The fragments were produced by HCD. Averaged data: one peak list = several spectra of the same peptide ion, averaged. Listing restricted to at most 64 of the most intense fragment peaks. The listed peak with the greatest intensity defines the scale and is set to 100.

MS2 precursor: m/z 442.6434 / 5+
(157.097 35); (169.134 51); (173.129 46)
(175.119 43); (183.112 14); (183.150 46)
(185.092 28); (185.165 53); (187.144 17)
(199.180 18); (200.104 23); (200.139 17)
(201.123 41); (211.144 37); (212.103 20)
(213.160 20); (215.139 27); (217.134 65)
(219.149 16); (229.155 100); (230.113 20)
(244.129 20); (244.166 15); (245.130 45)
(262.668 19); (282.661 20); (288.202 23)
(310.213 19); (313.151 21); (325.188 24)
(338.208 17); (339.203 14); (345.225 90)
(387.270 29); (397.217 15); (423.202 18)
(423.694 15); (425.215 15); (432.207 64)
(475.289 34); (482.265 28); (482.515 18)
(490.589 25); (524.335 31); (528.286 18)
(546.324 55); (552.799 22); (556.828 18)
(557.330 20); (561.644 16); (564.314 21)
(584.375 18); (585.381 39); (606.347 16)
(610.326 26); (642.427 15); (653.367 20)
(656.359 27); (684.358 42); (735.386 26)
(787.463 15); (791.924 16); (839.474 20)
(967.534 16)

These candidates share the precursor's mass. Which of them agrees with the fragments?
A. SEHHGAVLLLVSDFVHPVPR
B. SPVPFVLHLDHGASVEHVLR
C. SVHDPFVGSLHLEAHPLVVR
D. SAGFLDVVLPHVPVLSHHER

SPVPFVLHLDHGASVEHVLR, option B.

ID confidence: 0.99
Ion assignments:
157.097: a2
175.119: y1
185.092: b2
262.668: y4++
288.202: y2
387.270: y3
423.202: int LDHG
490.589: y13+++
524.335: y4
528.286: b5
552.799: y10++
610.326: y11++
653.367: y5
735.386: y13++
791.924: y14++
839.474: y7
967.534: y9